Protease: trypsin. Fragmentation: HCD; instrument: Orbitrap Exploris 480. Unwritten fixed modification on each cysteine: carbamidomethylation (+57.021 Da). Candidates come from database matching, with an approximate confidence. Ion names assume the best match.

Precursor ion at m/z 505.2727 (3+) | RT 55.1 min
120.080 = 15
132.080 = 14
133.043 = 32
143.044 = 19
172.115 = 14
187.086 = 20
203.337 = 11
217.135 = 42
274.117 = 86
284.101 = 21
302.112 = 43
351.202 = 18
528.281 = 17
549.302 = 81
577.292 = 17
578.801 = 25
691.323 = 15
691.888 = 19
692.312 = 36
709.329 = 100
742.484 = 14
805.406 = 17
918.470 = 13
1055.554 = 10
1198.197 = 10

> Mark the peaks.
577.292 y5
692.312 y6 +D
805.406 y7 +I
1055.554 y9 +HL
528.281 y9(2+)
578.801 y10(2+) +T
691.888 y12(2+) +LI
217.135 a2

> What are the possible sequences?
MLITHLIDSLSDR (near certain, 99%)

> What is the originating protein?
Protein npp-24 (npp-24, Q09372), residues 1 to 13.

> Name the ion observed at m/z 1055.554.
The ion y9 accounts for m/z 1055.554: the last 9 residues (HLIDSLSDR), charge 1+.

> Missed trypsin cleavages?
Count: 0.